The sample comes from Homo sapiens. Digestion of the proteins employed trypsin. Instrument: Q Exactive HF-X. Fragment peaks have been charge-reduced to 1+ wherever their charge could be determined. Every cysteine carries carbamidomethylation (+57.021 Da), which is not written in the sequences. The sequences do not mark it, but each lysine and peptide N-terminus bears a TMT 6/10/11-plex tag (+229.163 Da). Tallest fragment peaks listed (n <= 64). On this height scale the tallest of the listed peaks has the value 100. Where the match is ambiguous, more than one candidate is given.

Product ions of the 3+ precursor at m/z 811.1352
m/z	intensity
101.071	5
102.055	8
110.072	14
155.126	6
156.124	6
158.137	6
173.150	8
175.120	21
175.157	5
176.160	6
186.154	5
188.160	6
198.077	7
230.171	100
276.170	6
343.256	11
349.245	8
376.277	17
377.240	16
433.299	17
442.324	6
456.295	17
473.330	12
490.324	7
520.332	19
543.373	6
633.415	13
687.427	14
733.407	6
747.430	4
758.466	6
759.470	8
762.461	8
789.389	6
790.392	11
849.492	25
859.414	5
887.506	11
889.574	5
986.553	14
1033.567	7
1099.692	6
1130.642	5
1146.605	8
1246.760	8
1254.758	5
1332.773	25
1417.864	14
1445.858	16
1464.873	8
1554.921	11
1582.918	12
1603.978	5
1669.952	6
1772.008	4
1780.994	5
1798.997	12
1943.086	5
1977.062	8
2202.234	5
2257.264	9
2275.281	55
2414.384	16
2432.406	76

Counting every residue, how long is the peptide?
15 residues.

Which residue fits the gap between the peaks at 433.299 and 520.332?
The gap amounts to 87.033; the matching residue is serine (S) at residue mass 87.032.

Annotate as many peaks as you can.
y1	376.277
y2	433.299
y3	520.332
y4	633.415
y5	762.461
y6	849.492
y7	986.553
b1	377.240
b2	490.324
b4	733.407
b7	1332.773
b8	1445.858
b9	1582.918
b10	1669.952
b11	1798.997
b11-H2O	1780.994
a1	349.245
a8	1417.864
a9	1554.921
imm Q	101.071
imm E	102.055
imm H	110.072
whole tag	230.171

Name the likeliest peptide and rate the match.
FLNEQKNLHSEISGK (99%)

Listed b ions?
b1, b2, b4, b7, b8, b9, b10 and b11.

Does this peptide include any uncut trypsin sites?
1, namely after K6.

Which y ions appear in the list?
y1, y2, y3, y4, y5, y6 and y7.

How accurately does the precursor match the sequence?
The calculated value is m/z 811.1353, and the resulting error is -0.1 ppm.